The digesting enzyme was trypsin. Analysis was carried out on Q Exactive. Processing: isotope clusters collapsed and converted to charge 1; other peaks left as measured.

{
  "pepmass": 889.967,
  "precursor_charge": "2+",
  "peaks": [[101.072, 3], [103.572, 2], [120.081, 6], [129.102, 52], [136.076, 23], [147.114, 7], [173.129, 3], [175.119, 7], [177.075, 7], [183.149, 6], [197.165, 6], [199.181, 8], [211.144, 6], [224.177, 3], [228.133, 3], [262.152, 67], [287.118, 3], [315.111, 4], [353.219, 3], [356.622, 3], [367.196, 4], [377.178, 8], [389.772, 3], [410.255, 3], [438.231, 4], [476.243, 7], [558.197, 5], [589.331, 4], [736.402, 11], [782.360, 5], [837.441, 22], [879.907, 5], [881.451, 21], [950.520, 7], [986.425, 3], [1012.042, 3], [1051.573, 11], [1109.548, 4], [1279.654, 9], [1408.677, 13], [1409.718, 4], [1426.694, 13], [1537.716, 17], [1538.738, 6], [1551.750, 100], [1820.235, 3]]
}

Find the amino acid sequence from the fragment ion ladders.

Precursor record: m/z 889.967 | charge 2+ | neutral mass 1777.919 Da.

The y-ion series, read from the C-terminus, with a start of 19.018 (water plus a proton):
y1 175.119: +156.101 = R
y2 262.152: +87.033 = S
y3 377.178: +115.026 = D
y4 476.243: +99.065 = V
y5 589.331: +113.088 = L/I
y6 736.402: +147.071 = F
y7 837.441: +101.039 = T
y8 950.520: +113.079 = L/I
y9 1051.573: +101.053 = T
y11 1279.654: +228.081 = a gap consistent with M + P, or N + N
Subtracting the last y ion from MH+: 499.27 = a gap of unknown composition

These steps get as far as <499.27><228.081>TLTFLVDSR, leaving the gaps open. Each L may be isoleucine.

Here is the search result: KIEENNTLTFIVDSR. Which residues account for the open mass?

499.27: KIEE, 499.264 by calculation
228.081: NN, 228.086 by calculation
The whole peptide comes to 1777.921 Da, against 1777.919 measured.

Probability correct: 99%
Marked peaks: y1 +R (175.119); y2 +S (262.152); y3 +D (377.178); y4 +V (476.243); y5 +I (589.331); y6 +F (736.402); y7 +T (837.441); y8 +L (950.520); y9 +T (1051.573); y11 +NN (1279.654); b2-H2O (224.177); b3-H2O (353.219); parent-NH3^2 (881.451); imm(F) (120.081)